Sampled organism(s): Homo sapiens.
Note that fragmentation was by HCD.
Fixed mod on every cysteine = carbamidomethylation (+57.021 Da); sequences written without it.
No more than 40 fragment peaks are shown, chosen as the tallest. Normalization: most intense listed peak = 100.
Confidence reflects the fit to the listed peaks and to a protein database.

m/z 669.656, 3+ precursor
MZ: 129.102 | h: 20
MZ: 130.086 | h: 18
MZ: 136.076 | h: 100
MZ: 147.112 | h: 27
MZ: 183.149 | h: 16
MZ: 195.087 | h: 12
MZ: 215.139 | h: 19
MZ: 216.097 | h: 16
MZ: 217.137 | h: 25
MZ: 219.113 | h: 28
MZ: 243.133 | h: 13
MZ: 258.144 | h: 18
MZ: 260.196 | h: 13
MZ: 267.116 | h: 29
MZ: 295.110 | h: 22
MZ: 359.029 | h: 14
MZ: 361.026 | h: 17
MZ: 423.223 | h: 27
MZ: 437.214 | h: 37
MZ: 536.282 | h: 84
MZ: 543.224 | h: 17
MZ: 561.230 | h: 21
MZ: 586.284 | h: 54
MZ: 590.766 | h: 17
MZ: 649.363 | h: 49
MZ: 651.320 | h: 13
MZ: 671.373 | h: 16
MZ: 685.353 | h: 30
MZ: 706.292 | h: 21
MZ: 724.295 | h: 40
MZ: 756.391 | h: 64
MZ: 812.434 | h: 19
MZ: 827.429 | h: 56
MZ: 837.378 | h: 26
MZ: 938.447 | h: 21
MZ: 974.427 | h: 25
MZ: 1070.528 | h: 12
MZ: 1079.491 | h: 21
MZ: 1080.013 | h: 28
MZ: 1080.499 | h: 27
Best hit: PTNM[Oxidation]TYITNQAAVYFEK
How sure: very high
Runners-up: none
PTMs: oxidation on M4; Elemental formula: C90H135N21O29S; Calculated monoisotopic mass: 2005.9455 Da; Backbone bonds with an ion: 9 of 16; Protein's organism: Homo sapiens; Neutral mass: 2005.946 Da; Residues whose order the peaks leave open: P1-T5, T8-Q10, F15-E16
What each peak is:
147.112 y1
423.223 y3
586.284 y4
685.353 y5
756.391 y6
827.429 y7
561.230 b5
724.295 b6
837.378 b7
129.102 y1-H2O
130.086 y1-NH3
258.144 y2-H2O
543.224 b5-H2O
215.139 int. IT
216.097 int. TN
136.076 immonium Y